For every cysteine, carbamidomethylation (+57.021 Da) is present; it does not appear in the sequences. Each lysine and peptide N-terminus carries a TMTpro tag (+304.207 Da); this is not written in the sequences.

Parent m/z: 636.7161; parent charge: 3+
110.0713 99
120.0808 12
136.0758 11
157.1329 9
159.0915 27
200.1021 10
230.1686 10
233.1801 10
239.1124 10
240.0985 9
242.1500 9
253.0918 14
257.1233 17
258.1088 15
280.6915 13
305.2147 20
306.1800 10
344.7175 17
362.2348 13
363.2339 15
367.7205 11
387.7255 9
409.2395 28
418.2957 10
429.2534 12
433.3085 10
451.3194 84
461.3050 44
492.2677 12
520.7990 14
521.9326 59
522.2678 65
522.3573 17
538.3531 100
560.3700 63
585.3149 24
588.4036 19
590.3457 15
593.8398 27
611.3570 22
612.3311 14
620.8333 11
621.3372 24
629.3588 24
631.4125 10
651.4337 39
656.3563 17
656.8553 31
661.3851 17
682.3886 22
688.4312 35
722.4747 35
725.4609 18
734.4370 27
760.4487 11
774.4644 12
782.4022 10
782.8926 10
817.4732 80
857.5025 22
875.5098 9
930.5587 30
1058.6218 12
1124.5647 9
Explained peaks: y1 +K at 451.32, y2 +S at 538.35, y3 +I at 651.43, y4 +A at 722.47, b1 +G at 362.23, b2 +V at 461.31, b3 +V at 560.37, b4 +Q at 688.43, b5 +E at 817.47, b6 +L at 930.56, b7 +Q at 1058.62, a2 at 433.31, whole tag at 305.21
Ranking:
1. GVVQELQQAISK, 99%
Elemental formula: C72[13C]14H148N18[15N]4O25
Calculated mass: 1907.1337 Da
Share of listed intensity explained: 37%
Backbone bonds with an ion: 11 of 11
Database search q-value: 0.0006
Source protein: Elongation factor 1-delta (EEF1D, P29692)
Order not shown by the fragments: none

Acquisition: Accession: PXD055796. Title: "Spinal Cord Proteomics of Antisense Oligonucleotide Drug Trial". This sample is of Homo sapiens origin. Sample details: run type: fraction series; material: spinal cord tissue; extract: high-pH reversed-phase peptide fraction; fraction: 06. For digestion, trypsin was used. Measured on Orbitrap Astral (HCD).